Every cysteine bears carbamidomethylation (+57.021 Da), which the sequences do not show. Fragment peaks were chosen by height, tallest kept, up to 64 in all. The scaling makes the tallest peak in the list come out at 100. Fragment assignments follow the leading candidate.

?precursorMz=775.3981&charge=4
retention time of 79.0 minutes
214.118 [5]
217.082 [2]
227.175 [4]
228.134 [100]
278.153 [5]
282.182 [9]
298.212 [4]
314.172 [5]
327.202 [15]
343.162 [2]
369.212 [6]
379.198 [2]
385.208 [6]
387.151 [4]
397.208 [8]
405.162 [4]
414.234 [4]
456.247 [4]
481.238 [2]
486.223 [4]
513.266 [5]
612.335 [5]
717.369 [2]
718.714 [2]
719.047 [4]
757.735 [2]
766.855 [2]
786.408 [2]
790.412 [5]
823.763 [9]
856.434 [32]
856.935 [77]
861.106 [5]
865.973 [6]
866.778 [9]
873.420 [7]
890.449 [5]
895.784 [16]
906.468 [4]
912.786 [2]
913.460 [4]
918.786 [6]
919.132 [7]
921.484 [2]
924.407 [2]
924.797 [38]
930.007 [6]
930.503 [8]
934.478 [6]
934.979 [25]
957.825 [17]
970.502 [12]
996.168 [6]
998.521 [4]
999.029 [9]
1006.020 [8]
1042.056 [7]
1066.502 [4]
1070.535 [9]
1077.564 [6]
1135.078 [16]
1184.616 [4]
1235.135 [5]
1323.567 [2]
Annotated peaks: 278.15 y2, 873.42 y8, 717.37 y12^2+, 865.97 y15^2+, 930.01 y16^2+, 998.52 y17^2+, 1042.06 y18^2+, 1077.56 y19^2+, 718.71 y19^3+, 1135.08 y20^2+, 1184.62 y21^2+, 1235.14 y22^2+, 823.76 y22^3+, 866.78 y23^3+, 895.78 y24^3+, 924.80 y25^3+, 957.83 y26^3+, 228.13 b2, 327.20 b3, 414.23 b4, 921.48 y16-NH3^2+, 397.21 b4-NH3, 214.12 int NV, 217.08 int SE, 227.18 int LL, 298.21 int ALL, 405.16 int SSET, 719.05 y19^3+ M+1, 930.50 y16^2+ M+1, 999.03 y17^2+ M+1
Proposed peptide: LNVSSETVDASHQALLQYIRPGAQNQMK
Estimated confidence: 0.99
Formula: C132H216N40O44S
Monoisotopic mass: 3097.5615 Da
Source protein: Protein TraE (traE, P08322)
Precursor neutral mass: 3097.563 Da
Order taken from the database: L1-N2, A14-L16, Q17-R20, P21-Q26, M27-K28

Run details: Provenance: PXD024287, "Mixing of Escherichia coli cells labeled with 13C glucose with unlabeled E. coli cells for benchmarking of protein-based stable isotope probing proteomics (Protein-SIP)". Organism of origin: Escherichia coli. The sample: strain: K-12; material: cell pellet; medium: M9 minimal medium with glucose. The sample was digested using trypsin. Fragmentation: HCD; instrument: Q Exactive Plus.